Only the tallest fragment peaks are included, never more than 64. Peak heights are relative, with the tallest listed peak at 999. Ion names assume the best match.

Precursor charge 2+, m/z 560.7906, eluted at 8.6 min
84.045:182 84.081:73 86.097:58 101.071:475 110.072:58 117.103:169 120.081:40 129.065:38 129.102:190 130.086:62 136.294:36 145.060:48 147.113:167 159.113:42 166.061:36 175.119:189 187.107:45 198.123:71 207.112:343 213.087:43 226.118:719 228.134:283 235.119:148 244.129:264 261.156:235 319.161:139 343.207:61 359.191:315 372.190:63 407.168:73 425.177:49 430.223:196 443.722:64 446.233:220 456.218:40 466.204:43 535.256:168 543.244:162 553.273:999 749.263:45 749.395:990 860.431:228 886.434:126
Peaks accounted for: Q-NH3 immonium 84.045; K-NH3 immonium 84.081; Q immonium 101.071; H immonium 110.072; y1-H2O 129.102; y1-NH3 130.086; b2 145.060; y1 147.113; internal SV-CO 159.113; internal SV 187.107; b3-H2O 226.118; internal VQ 228.134; internal PH 235.119; b3 244.129; y3 319.161; b4 372.190; internal PHGD 407.168; b9^2 430.223; y4 456.218; y5-H2O 535.256; y5 553.273; y7 749.395; y8-NH3 860.431
Potential peptides:
#1 GSVQPVPHGDK	confident
Chemical formula: C48H77N15O16; Mass error: -0.6 ppm; Backbone bonds with an ion: 8 of 10; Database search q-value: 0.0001

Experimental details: Species: Myxococcus xanthus DK 1622. Sample conditions: strain: DK1622 derivative. Digest: trypsin. The spectra were recorded on Q Exactive.